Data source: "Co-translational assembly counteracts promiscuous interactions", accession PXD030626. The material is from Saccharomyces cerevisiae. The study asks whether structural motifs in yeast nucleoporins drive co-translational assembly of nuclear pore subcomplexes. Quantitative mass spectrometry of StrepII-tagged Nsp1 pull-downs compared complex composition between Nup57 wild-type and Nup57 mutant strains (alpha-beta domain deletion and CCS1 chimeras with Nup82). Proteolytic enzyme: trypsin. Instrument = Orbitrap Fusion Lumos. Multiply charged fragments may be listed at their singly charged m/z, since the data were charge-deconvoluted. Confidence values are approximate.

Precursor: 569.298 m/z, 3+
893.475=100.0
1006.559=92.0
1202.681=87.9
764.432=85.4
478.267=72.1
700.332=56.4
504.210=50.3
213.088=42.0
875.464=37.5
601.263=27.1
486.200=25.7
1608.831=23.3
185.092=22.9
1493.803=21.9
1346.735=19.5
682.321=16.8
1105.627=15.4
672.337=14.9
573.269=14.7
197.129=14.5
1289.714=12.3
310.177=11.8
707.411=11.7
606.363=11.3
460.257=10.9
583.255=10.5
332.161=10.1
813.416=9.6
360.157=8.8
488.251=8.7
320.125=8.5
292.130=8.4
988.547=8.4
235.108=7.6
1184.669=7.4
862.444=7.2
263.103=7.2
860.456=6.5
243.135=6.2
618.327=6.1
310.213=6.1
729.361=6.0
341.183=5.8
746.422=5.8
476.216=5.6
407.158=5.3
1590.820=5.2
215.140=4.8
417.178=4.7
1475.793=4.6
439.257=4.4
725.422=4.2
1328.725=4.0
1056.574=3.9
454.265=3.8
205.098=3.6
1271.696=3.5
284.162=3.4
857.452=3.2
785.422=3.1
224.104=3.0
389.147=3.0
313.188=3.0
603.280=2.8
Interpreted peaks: y2 (310.177); y4 (478.267); y5 (606.363); y6 (707.411); y7 (764.432); y8 (893.475); y9 (1006.559); y10 (1105.627); y11 (1202.681); y12 (1289.714); y13 (1346.735); y14 (1493.803); y15 (1608.831); b2 (213.088); b3 (360.157); b4 (417.178); b5 (504.210); b6 (601.263); b7 (700.332); b8 (813.416); y4-H2O (460.257); y7-H2O (746.422); y8-H2O (875.464); y9-H2O (988.547); y11-H2O (1184.669); y12-H2O (1271.696); y13-H2O (1328.725); y14-H2O (1475.793); y15-H2O (1590.820); b5-H2O (486.200); b6-H2O (583.255); b7-H2O (682.321); a2 (185.092); a3 (332.161); a5 (476.216); a6 (573.269); a7 (672.337); a8 (785.422); int. PV (197.129); int. FG (205.098); int. IE-CO (215.140); int. AY (235.108); int. IE (243.135); int. DF (263.103); int. SPV (284.162); int. FGS (292.130); int. PVI (310.213); int. DFG (320.125); int. GSPV (341.183); int. DFGS (407.158); int. PVIE (439.257)
Assignment: PDFGSPVIEGTKPAYK (99%)
Modifications: none; Molecular formula: C79H120N18O24; Explained intensity: 95%; Protein: Acetyl-CoA carboxylase (ACC1, Q00955); Position in protein: 786-801; Specificity: one end was not made by the enzyme; Order taken from the database: P13-A14, Y15-K16